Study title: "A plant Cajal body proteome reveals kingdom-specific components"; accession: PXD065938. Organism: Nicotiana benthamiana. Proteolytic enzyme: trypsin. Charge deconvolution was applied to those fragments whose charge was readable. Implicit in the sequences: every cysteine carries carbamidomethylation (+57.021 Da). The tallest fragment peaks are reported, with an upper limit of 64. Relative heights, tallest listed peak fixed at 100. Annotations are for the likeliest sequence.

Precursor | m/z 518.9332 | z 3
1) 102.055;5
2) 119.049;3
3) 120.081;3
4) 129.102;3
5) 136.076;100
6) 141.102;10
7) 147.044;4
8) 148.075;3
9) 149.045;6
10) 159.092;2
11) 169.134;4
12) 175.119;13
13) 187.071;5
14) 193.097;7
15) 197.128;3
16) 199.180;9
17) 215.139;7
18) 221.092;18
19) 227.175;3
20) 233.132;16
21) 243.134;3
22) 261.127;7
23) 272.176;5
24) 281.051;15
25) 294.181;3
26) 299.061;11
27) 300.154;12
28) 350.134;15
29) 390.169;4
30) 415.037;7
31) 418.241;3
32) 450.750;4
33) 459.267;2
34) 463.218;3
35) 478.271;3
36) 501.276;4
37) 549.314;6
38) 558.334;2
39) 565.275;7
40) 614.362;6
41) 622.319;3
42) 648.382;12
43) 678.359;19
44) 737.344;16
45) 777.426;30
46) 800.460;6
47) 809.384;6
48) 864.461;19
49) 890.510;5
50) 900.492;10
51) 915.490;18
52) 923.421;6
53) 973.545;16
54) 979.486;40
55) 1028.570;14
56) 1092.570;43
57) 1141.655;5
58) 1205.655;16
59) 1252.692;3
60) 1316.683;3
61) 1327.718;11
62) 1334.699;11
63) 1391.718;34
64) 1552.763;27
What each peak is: 175.119 [y1], 418.241 [y3], 565.275 [y4], 678.359 [y5], 777.426 [y6], 864.461 [y7], 979.486 [y8], 1092.570 [y9], 1205.655 [y10], 1334.699 [y11], 1391.718 [y12], 221.092 [b2], 350.134 [b3], 463.218 [b4], 501.276 [y4-CH4SO], 614.362 [y5-CH4SO], 800.460 [y7-CH4SO], 915.490 [y8-CH4SO], 1028.570 [y9-CH4SO], 1141.655 [y10-CH4SO], 1316.683 [y11-H2O], 1327.718 [y12-CH4SO], 193.097 [a2], 187.071 [int GE], 199.180 [int II-CO], 215.139 [int EI-CO], 227.175 [int II], 233.132 [int IM(ox)-CO], 243.134 [int EI], 261.127 [int IM(ox)], 300.154 [int GEI], 102.055 [Imm-E], 136.076 [Imm-Y]
Proposed peptide: YGEIIDSVIM(ox)KDR
Conf.: 0.99
Chemical formula: C67H111N17O23S; Mass error: +1.2 ppm; Explained intensity: 71%; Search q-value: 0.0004; Neutral mass: 1553.778 Da